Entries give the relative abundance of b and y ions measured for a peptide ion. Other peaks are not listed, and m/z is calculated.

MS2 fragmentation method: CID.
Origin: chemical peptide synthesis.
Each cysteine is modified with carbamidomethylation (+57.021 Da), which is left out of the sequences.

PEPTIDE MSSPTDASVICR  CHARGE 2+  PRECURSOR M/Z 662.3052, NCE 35
[219.080]=385 (b2)
[306.112]=385 (b3)
[335.150]=1538 (y2)
[403.165]=192 (b4)
[448.234]=3655 (y3)
[504.212]=385 (b5)
[509.753]=10000 (y9(2+))
[547.302]=2693 (y4)
[553.269]=7690 (y10(2+))
[596.785]=577 (y11(2+))
[619.239]=1538 (b6)
[634.334]=5000 (y5)
[690.276]=769 (b7)
[705.371]=2886 (y6)
[777.308]=385 (b8)
[820.398]=1538 (y7)
[876.377]=769 (b9)
[921.446]=961 (y8)
[989.461]=385 (b10)
[1018.499]=5576 (y9)
[1105.531]=1731 (y10)
[1149.491]=385 (b11)
[1192.563]=577 (y11)

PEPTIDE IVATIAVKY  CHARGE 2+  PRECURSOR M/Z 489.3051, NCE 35
[182.081]=3401 (y1)
[213.160]=3501 (b2)
[284.197]=600 (b3)
[310.176]=3101 (y2)
[383.229]=100 (y7(2+))
[385.245]=1300 (b4)
[398.768]=2700 (b8(2+))
[409.245]=1200 (y3)
[480.282]=7002 (y4)
[498.329]=400 (b5)
[569.366]=900 (b6)
[593.366]=2200 (y5)
[668.434]=4199 (b7)
[694.413]=1500 (y6)
[765.451]=10000 (y7)
[796.529]=5801 (b8)
[864.519]=300 (y8)

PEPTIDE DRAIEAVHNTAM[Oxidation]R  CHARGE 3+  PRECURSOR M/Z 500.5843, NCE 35
[328.672]=909 (b6(2+))
[373.174]=7726 (y6(2+))
[393.191]=909 (y3)
[446.735]=5907 (b8(2+))
[456.257]=2272 (b4)
[458.227]=1818 (y8(2+))
[494.239]=5000 (y4)
[503.757]=454 (b9(2+))
[554.281]=1363 (b10(2+))
[579.290]=454 (y10(2+))
[585.299]=2726 (b5)
[608.282]=7270 (y5)
[614.809]=909 (y11(2+))
[656.336]=2726 (b6)
[663.317]=909 (b12(2+))
[745.341]=2272 (y6)
[755.405]=10000 (b7)

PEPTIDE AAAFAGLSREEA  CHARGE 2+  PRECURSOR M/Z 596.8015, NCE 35
[214.119]=200 (b3)
[219.098]=300 (y2)
[348.140]=300 (y3)
[361.187]=700 (b4)
[423.235]=200 (b9(2+))
[432.224]=1600 (b5)
[487.756]=1100 (b10(2+))
[489.246]=600 (b6)
[490.246]=500 (y9(2+))
[504.241]=1300 (y4)
[525.764]=400 (y10(2+))
[552.278]=10000 (b11(2+))
[561.283]=100 (y11(2+))
[591.273]=600 (y5)
[602.330]=600 (b7)
[689.362]=900 (b8)
[704.357]=600 (y6)
[761.379]=3301 (y7)
[832.416]=1600 (y8)
[845.463]=1801 (b9)
[974.505]=1700 (b10)
[979.484]=400 (y9)
[1050.521]=200 (y10)

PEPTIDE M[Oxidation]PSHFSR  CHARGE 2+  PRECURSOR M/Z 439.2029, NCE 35
[175.119]=2100 (y1)
[235.097]=100 (b4(2+))
[245.095]=3701 (b2)
[262.151]=2700 (y2)
[273.643]=3000 (y4(2+))
[308.631]=6201 (b5(2+))
[317.159]=10000 (y5(2+))
[332.127]=1400 (b3)
[352.147]=200 (b6(2+))
[365.685]=3201 (y6(2+))
[409.219]=7700 (y3)
[469.186]=1100 (b4)
[546.278]=7300 (y4)
[616.255]=1200 (b5)
[633.310]=6201 (y5)
[703.287]=1000 (b6)
[730.363]=2800 (y6)

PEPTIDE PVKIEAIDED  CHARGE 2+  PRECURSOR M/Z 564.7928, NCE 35
[197.128]=600 (b2)
[263.087]=900 (y2)
[319.697]=100 (b6(2+))
[325.223]=800 (b3)
[376.239]=400 (b7(2+))
[378.114]=2900 (y3)
[433.753]=3000 (b8(2+))
[438.307]=1100 (b4)
[466.732]=300 (y8(2+))
[491.198]=1300 (y4)
[498.274]=3401 (b9(2+))
[516.266]=300 (y9(2+))
[567.350]=200 (b5)
[638.387]=2100 (b6)
[691.278]=600 (y6)
[751.471]=10000 (b7)
[804.362]=900 (y7)
[866.498]=4399 (b8)
[932.457]=3201 (y8)
[995.541]=700 (b9)
[1031.526]=400 (y9)

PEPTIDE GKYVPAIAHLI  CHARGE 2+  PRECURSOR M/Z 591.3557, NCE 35
[186.124]=600 (b2)
[245.186]=300 (y2)
[349.187]=900 (b3)
[382.245]=500 (y3)
[417.266]=300 (y8(2+))
[448.255]=7100 (b4)
[453.282]=1300 (y4)
[469.266]=2000 (b9(2+))
[498.797]=200 (y9(2+))
[525.808]=5000 (b10(2+))
[545.308]=700 (b5)
[562.845]=1700 (y10(2+))
[566.366]=100 (y5)
[616.345]=400 (b6)
[637.403]=400 (y6)
[729.429]=1000 (b7)
[734.456]=10000 (y7)
[800.466]=900 (b8)
[833.524]=1899 (y8)
[937.525]=400 (b9)
[996.588]=2700 (y9)
[1050.609]=200 (b10)

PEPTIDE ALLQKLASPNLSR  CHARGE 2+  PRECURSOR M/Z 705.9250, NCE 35
[262.151]=300 (y2)
[298.213]=700 (b3)
[375.235]=200 (y3)
[426.271]=1200 (b4)
[489.278]=200 (y4)
[493.293]=1100 (y9(2+))
[518.811]=100 (b10(2+))
[554.366]=1300 (b5)
[557.322]=800 (y10(2+))
[575.353]=300 (b11(2+))
[586.331]=3899 (y5)
[613.864]=2900 (y11(2+))
[618.869]=100 (b12(2+))
[667.450]=4500 (b6)
[670.406]=600 (y12(2+))
[673.363]=7998 (y6)
[738.487]=3101 (b7)
[744.400]=9600 (y7)
[825.519]=1801 (b8)
[857.484]=10000 (y8)
[922.572]=100 (b9)
[985.579]=4099 (y9)
[1113.637]=1000 (y10)
[1149.699]=300 (b11)
[1226.722]=200 (y11)
[1236.731]=300 (b12)

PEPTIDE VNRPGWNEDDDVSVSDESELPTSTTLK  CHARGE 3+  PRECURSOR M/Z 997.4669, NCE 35
[361.245]=100 (y3)
[370.220]=200 (b3)
[462.292]=200 (y4)
[549.324]=300 (y5)
[650.372]=600 (y6)
[660.830]=200 (y12(2+))
[699.308]=1000 (b12(2+))
[704.346]=100 (y13(2+))
[710.373]=400 (b6)
[742.824]=700 (b13(2+))
[747.425]=10000 (y7)
[753.880]=200 (y14(2+))
[792.358]=1700 (b14(2+))
[797.396]=500 (y15(2+))
[824.416]=200 (b7)
[835.874]=900 (b15(2+))
[846.931]=400 (y16(2+))
[860.509]=4299 (y8)
[893.387]=1300 (b16(2+))
[904.444]=300 (y17(2+))
[953.459]=500 (b8)
[957.909]=1300 (b17(2+))
[961.957]=400 (y18(2+))
[989.551]=700 (y9)
[1065.946]=3401 (b19(2+))
[1068.486]=400 (b9)
[1076.583]=2800 (y10)
[1122.488]=7798 (b20(2+))
[1141.014]=100 (y21(2+))
[1171.014]=100 (b21(2+))
[1183.513]=500 (b10)
[1205.626]=1200 (y11)
[1221.538]=400 (b22(2+))
[1265.054]=200 (b23(2+))
[1298.540]=700 (b11)
[1311.090]=400 (y24(2+))
[1315.578]=500 (b24(2+))
[1320.653]=1200 (y12)
[1366.102]=200 (b25(2+))
[1389.141]=100 (y25(2+))
[1397.608]=1300 (b12)
[1407.685]=2800 (y13)
[1422.644]=600 (b26(2+))
[1484.640]=300 (b13)
[1506.753]=300 (y14)
[1583.708]=500 (b14)
[1593.785]=500 (y15)

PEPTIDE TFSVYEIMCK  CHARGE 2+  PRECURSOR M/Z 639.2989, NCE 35
[249.123]=2700 (b2)
[307.143]=1300 (y2)
[336.155]=400 (b3)
[435.224]=500 (b4)
[438.184]=2200 (y3)
[515.241]=400 (y8(2+))
[551.268]=1500 (y4)
[588.775]=200 (y9(2+))
[598.287]=400 (b5)
[680.311]=2000 (y5)
[727.330]=500 (b6)
[840.414]=1300 (b7)
[843.374]=6602 (y6)
[942.442]=1500 (y7)
[971.454]=600 (b8)
[1029.474]=10000 (y8)
[1131.485]=600 (b9)